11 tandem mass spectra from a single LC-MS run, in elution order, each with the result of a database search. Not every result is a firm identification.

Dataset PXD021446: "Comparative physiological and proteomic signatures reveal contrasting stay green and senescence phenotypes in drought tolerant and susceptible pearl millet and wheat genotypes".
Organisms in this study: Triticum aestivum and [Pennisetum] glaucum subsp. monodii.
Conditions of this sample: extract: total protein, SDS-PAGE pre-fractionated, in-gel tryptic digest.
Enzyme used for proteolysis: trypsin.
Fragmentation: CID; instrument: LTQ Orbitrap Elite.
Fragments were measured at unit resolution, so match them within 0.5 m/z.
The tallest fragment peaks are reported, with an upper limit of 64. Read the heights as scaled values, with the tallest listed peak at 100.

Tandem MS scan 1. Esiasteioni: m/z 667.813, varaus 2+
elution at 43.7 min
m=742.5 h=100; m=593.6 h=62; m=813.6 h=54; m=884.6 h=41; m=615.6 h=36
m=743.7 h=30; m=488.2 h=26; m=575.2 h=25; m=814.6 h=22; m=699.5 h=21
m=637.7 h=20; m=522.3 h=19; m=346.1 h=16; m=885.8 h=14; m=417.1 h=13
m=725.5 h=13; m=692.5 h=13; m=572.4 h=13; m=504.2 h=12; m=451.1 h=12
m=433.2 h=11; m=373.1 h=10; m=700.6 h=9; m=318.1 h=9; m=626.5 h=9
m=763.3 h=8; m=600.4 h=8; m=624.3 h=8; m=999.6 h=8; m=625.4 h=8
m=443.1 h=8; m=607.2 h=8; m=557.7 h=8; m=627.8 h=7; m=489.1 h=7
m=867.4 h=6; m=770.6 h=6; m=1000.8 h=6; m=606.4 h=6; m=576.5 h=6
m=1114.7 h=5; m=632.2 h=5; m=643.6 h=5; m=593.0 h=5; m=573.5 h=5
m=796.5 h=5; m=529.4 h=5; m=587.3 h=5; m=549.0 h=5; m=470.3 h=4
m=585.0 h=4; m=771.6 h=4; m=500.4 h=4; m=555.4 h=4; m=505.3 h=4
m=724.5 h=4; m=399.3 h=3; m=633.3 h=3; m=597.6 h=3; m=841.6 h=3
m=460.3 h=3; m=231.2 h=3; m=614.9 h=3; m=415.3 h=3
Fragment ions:
ion	m/z
b8+	742.5
b9+	813.6
b10+	884.6
b13++	615.6
b8+ M+1	743.7
y6-H2O+	575.2
b9+ M+1	814.6
y5+	522.3
b10+ M+1	885.8
b8-NH3+	725.5
y7+	692.5
b6+	572.4
y5-H2O+	504.2
y4+	451.1
y4-H2O+	433.2
y3-H2O+	318.1
b7-NH3+	626.5
y8+	763.3
b11+	999.6
b11+ M+1	1000.8
b12+	1114.7
b6+ M+1	573.5
b9-NH3+	796.5
b6-NH3+	555.4
y5-H2O+ M+1	505.3
b8-H2O+	724.5
Peptide: KAGGSK[Carbamyl]AVAADDDS (confidence 90%)
Modifications: carbamylation on K6
Bond coverage: 8 of 13
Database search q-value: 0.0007
Protein match: Protein H2A.7 (H2A-4, Q43312)

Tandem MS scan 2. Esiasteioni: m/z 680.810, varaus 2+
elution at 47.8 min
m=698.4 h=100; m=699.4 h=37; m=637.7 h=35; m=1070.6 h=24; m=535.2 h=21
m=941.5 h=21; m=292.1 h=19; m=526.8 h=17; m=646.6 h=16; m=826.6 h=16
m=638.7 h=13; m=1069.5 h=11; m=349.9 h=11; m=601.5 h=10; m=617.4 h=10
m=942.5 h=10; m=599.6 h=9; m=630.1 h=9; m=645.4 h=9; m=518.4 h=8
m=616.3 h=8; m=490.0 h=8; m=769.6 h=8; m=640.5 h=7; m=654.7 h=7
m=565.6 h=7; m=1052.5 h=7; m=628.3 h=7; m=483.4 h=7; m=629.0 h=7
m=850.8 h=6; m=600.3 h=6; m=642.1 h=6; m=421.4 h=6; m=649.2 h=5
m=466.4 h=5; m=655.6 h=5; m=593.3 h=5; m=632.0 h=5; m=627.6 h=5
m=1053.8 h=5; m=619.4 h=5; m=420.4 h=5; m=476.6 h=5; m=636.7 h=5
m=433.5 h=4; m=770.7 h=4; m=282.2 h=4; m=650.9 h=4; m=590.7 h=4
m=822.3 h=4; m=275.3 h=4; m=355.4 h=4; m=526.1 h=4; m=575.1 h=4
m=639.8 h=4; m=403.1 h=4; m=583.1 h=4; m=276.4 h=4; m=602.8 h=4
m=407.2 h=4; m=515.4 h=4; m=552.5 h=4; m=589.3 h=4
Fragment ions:
ion	m/z
y6+	698.4
y6+ M+1	699.4
b4+	535.2
y9+	941.5
b2+	292.1
y8+	826.6
y10+	1069.5
y6++	349.9
y5+	601.5
y9+ M+1	942.5
y11++	599.6
b6-H2O+	645.4
b4-NH3+	518.4
y7+	769.6
y10-NH3+	1052.5
b3+	420.4
y7+ M+1	770.7
b2-NH3+	275.3
b3-NH3+	403.1
Peptide: YQQN[Deamidated]GAPPAEER (confidence 99%)
Modifications: deamidation on N4
Bond coverage: 7 of 11
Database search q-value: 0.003

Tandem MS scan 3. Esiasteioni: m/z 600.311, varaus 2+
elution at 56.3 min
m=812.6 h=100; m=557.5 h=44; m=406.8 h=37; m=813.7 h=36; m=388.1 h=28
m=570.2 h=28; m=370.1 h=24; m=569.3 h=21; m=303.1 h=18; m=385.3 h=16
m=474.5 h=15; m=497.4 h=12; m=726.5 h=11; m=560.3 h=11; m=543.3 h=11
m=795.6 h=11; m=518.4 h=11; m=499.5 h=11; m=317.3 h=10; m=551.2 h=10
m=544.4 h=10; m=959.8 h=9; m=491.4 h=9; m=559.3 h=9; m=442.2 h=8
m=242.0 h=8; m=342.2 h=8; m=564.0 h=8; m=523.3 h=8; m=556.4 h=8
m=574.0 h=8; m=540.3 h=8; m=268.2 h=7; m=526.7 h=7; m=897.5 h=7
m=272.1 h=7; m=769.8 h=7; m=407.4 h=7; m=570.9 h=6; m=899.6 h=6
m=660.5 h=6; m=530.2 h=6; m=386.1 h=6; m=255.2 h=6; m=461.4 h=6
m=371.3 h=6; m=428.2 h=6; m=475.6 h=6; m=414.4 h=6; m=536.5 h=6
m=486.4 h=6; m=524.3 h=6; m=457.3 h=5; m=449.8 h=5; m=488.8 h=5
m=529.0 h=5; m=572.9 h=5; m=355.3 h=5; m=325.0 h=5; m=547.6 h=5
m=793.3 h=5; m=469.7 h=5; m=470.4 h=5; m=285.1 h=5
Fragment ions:
ion	m/z
y7+	812.6
y7++	406.8
y7+ M+1	813.7
b5+	388.1
b5-H2O+	370.1
y5-H2O+	569.3
y3+	303.1
y4+	474.5
b8+	726.5
y11++	543.3
y7-NH3+	795.6
y10++	499.5
b4+	317.3
b9+	897.5
y4+ M+1	475.6
Peptide: DSGGAPQLK[Carbamyl]GAR (confidence 90%)
Modifications: carbamylation on K9
Bond coverage: 6 of 11
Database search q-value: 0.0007

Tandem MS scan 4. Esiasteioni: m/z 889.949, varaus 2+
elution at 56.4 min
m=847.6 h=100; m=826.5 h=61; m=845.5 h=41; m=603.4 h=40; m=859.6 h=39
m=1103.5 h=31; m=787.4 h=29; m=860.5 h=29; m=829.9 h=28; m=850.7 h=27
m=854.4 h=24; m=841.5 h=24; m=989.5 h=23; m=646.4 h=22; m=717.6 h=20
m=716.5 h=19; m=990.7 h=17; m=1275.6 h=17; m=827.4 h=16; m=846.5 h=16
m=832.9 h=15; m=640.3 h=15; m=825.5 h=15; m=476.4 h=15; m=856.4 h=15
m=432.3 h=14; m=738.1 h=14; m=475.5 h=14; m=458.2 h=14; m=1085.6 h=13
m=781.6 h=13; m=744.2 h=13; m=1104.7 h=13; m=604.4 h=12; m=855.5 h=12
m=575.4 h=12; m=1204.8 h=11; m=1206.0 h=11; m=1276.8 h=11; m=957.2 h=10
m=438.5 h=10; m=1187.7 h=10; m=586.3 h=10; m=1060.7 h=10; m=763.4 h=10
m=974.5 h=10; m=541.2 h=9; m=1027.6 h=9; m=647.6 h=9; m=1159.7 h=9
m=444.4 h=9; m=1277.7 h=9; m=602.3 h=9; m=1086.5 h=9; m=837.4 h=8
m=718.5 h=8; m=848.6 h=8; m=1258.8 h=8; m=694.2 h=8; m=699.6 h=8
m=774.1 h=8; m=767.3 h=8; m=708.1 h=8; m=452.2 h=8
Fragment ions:
ion	m/z
y4+	603.4
y9+	1103.5
y6+	787.4
y8+	989.5
y5+	716.5
y11+	1275.6
y3-NH3+	458.2
y9+ M+1	1104.7
y4+ M+1	604.4
b10-H2O+	974.5
Peptide: VTSSEATNTTALQK[Carbamyl]ER (confidence 90%)
Modifications: carbamylation on K14
Bond coverage: 6 of 15
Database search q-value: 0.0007

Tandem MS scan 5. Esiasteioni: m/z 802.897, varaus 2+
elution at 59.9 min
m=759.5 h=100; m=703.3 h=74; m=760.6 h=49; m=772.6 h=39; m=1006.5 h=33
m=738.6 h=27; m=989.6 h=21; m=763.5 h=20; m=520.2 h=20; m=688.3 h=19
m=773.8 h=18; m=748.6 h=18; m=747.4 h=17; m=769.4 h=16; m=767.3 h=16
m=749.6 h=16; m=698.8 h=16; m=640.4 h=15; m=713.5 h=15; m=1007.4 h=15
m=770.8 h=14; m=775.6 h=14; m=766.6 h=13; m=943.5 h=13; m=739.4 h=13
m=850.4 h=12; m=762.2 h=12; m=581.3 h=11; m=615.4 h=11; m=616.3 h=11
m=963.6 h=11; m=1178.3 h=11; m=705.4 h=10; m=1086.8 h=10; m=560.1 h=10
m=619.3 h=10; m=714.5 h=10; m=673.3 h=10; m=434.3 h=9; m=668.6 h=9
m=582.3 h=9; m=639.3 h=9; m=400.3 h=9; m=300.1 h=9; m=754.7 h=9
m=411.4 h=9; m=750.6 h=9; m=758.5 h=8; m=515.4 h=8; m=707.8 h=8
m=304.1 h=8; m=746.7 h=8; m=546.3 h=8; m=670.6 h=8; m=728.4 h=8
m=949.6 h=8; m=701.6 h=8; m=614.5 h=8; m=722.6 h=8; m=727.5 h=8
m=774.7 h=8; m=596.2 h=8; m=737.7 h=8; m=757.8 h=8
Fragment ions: -
Peptide: no reliable match

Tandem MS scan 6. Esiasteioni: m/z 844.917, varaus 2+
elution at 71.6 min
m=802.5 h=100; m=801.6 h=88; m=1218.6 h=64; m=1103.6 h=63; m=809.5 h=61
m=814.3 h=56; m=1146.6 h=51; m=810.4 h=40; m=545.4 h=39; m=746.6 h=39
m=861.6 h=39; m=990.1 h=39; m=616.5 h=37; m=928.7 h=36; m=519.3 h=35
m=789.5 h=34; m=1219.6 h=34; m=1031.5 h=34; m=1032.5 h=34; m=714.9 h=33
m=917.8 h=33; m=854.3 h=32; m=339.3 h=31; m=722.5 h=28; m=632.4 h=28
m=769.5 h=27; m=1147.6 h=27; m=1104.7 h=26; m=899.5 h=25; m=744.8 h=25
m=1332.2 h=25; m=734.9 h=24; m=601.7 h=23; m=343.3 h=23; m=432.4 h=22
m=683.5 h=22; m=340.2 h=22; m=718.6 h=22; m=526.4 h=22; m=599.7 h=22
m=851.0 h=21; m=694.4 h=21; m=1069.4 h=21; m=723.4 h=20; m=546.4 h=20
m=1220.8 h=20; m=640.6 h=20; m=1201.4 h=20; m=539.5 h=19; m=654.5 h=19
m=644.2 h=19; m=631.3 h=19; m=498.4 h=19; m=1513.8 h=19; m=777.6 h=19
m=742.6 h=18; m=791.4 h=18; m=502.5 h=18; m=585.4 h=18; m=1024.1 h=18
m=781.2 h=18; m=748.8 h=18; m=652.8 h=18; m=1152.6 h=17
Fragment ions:
ion	m/z
y11+	1218.6
y10+	1103.6
y7+	746.6
y8+	861.6
y5+	519.3
y11+ M+1	1219.6
y6+	632.4
y10+ M+1	1104.7
a14+	1513.8
b5+	585.4
b10-NH3+	1152.6
Peptide: EINLDNQDNLGESVK isolated at M+1 (confidence 90%)
Modifications: none
Bond coverage: 6 of 14

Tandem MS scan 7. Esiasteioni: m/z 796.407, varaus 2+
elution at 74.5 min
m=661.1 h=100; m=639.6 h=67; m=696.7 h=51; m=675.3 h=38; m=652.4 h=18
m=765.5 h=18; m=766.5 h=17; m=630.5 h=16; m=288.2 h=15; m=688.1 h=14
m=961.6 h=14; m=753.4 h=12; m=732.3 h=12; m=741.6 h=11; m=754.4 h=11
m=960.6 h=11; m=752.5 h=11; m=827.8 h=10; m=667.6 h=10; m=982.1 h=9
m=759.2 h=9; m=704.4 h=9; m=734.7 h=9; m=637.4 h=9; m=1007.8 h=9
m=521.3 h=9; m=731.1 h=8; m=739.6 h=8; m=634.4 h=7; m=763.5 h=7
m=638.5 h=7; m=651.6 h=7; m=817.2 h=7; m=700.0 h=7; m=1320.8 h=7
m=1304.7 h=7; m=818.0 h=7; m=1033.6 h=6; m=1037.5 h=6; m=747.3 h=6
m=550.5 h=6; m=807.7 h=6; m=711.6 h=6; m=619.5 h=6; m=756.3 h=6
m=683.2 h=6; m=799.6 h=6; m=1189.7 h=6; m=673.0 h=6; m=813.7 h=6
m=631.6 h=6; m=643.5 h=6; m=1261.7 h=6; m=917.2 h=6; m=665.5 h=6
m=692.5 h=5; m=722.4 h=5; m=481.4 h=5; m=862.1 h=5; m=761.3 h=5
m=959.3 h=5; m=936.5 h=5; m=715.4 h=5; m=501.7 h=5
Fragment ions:
ion	m/z
y11++	661.1
y12++	696.7
y6+	765.5
y2+	288.2
y5+	637.4
y11+	1320.8
b12+	1304.7
y8+	1037.5
y4+	550.5
b11+	1189.7
y7+	936.5
Peptide: SIAPADTK[Carbamyl]QSFDIR (confidence 90%)
Modifications: carbamylation on K8
Bond coverage: 9 of 13
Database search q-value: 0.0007

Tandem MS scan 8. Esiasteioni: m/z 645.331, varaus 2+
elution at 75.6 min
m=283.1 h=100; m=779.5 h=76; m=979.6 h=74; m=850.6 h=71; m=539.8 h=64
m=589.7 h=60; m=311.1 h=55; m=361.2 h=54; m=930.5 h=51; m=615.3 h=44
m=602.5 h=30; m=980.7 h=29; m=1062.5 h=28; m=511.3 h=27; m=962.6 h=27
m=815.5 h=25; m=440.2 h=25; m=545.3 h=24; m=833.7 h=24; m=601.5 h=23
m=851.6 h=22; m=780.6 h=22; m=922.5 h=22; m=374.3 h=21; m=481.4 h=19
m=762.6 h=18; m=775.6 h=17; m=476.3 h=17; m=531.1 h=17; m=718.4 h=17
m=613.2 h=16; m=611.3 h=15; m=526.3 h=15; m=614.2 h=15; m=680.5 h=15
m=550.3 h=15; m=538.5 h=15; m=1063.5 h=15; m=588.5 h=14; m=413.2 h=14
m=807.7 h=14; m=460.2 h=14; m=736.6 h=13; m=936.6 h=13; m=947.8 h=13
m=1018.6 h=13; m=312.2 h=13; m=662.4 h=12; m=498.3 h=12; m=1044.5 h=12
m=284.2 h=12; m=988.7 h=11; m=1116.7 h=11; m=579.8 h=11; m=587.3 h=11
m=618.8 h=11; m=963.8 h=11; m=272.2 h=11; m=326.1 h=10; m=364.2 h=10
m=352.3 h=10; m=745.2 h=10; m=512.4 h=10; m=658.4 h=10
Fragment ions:
ion	m/z
a2+	283.1
y6+	779.5
y8+	979.6
y7+	850.6
b2+	311.1
y8+ M+1	980.7
b4+	511.3
b3+	440.2
y4+	545.3
y7+ M+1	851.6
y6+ M+1	780.6
y3+	374.3
b4+ M+1	512.4
b5+	658.4
Peptide: FYEAFSK[Carbamyl]NLK (confidence 80%); alternatively FYEAFSKNLK[Carbamyl] (confidence 10%)
Too few site-determining ions to place the modification firmly.

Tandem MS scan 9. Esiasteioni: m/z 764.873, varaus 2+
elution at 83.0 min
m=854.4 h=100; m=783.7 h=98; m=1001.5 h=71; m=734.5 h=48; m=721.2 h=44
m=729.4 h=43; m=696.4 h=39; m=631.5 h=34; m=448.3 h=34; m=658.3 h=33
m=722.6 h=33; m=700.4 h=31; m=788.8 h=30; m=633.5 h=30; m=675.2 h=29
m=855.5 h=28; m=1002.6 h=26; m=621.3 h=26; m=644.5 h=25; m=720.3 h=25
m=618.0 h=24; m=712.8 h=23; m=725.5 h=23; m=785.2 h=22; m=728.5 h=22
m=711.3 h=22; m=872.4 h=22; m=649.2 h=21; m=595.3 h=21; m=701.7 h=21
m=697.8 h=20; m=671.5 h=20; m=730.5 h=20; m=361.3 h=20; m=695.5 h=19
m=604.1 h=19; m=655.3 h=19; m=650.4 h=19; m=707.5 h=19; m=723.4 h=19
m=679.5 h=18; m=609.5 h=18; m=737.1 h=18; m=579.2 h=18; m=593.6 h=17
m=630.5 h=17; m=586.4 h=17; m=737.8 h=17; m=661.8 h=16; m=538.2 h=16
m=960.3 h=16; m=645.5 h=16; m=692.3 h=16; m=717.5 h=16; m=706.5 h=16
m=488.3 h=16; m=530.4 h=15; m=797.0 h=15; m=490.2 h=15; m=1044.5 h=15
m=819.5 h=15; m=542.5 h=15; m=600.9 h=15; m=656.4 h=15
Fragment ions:
ion	m/z
y8+	854.4
y9+	1001.5
y13++ or b7-NH3+	729.4
y6+	696.4
y4+	448.3
b6-NH3+	658.3
y8+ M+1	855.5
y9+ M+1	1002.6
y11++	644.5
y5+	595.3
y3+	361.3
Peptide: AVADK[Carbamyl]FASTFSADR (confidence 70%); alternatively [Carbamyl]-AVADKFASTFSADR (confidence 5%); alternatively something unlisted (confidence 25%)
Too few site-determining ions to place the modification firmly.

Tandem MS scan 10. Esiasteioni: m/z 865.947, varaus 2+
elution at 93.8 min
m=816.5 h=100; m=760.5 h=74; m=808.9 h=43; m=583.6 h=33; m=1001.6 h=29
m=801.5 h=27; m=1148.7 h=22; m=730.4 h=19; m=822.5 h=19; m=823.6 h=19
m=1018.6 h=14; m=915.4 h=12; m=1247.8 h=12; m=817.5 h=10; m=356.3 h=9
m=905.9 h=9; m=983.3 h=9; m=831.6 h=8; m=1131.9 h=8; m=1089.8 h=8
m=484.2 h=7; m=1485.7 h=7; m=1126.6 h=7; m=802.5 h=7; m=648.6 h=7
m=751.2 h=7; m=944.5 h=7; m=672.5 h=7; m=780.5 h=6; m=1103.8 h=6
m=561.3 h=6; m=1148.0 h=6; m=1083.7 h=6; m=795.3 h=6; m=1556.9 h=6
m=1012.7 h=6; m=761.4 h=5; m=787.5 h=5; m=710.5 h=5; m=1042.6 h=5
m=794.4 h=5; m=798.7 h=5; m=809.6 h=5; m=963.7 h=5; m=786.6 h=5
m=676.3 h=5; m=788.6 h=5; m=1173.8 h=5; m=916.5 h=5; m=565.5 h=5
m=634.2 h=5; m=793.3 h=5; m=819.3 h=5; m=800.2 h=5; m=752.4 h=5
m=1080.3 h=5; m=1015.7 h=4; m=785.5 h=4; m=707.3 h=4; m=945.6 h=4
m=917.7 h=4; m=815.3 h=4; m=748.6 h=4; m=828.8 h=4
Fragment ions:
ion	m/z
y8+	816.5
y16++	808.9
b6+	583.6
y10+	1001.6
y11+	1148.7
b7+	730.4
b9+	915.4
y12+	1247.8
y8+ M+1	817.5
b4+	356.3
b5+	484.2
b15+	1485.7
y6+	648.6
y9+	944.5
y5+	561.3
b11+	1083.7
b16+	1556.9
b10+	1012.7
b8+	787.5
b9+ M+1	916.5
b6-H2O+	565.5
y9+ M+1	945.6
Peptide: [Carbamyl]-AAGLQVFGQPASTDVAR (confidence 90%)
Modifications: carbamylation on the N-terminus
Bond coverage: 12 of 16
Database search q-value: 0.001

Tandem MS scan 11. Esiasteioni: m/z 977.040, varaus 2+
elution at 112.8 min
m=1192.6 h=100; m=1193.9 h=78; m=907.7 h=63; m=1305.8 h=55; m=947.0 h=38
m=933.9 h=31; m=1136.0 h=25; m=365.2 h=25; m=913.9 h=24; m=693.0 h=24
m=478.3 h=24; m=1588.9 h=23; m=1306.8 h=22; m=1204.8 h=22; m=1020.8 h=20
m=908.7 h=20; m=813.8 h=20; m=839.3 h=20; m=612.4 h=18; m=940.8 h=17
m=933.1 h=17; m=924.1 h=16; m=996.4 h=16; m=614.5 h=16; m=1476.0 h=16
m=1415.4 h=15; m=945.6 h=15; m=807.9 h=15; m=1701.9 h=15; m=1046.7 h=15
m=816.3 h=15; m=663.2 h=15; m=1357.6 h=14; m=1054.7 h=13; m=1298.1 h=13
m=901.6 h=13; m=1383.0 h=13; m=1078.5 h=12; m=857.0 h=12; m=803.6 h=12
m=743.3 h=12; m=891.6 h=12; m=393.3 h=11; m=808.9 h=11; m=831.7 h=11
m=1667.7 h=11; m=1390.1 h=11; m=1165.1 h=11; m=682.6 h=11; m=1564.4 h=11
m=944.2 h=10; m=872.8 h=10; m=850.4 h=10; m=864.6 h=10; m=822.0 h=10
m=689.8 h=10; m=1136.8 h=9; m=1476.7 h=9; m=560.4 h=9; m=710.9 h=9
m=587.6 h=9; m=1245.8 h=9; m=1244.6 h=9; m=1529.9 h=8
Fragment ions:
ion	m/z
y11+	1192.6
y8+	907.7
y12+	1305.8
y3+	365.2
y4+	478.3
b14+	1588.9
y12+ M+1	1306.8
y9+	1020.8
y8+ M+1	908.7
y15++	839.3
b13+	1476.0
b9+	1046.7
y7-NH3+	803.6
Peptide: EFLSK[Carbamyl]LGDLSQTLIFAK (confidence 85%); alternatively something unlisted (confidence 15%)
Modifications: carbamylation on K5
Bond coverage: 7 of 16
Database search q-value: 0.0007